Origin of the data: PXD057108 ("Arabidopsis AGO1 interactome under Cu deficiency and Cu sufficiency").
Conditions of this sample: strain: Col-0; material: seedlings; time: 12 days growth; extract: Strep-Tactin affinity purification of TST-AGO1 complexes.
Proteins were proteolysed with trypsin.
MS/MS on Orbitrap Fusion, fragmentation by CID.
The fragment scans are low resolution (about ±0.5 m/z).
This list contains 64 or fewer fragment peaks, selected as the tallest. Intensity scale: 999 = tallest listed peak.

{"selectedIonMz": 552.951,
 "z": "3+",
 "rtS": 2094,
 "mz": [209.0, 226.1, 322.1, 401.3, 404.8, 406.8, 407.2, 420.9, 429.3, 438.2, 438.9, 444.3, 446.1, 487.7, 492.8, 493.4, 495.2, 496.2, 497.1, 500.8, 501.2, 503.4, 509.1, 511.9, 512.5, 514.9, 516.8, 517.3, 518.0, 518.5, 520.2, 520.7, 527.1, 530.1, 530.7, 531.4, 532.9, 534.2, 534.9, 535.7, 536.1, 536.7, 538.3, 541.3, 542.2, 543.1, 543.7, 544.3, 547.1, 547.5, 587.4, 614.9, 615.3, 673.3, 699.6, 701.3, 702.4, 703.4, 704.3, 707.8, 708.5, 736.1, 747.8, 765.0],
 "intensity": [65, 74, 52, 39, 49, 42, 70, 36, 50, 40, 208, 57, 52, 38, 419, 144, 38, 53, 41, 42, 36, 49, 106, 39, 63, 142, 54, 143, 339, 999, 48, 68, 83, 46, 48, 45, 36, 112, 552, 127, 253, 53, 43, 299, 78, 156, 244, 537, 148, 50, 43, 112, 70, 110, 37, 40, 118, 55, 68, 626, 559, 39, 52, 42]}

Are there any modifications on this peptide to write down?
No.

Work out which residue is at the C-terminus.
Residue: arginine (R).

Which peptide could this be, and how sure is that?
NKWDEPGKDGEIIR [secure, 99%]

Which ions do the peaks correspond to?
y12++ = 707.8, b4 = 544.3, y9++ = 492.8, parent-H2O+++ = 547.1, y6 = 702.4, y11++ = 614.9, b5 = 673.3, y6 13C = 703.4, b3 = 429.3, y5 = 587.4

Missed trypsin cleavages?
2 missed: after K2 and K8.

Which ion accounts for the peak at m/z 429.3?
m/z 429.3, ion b3, the first 3 residues (NKW), charge 1+.

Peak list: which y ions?
y5, y6, y9, y11 and y12.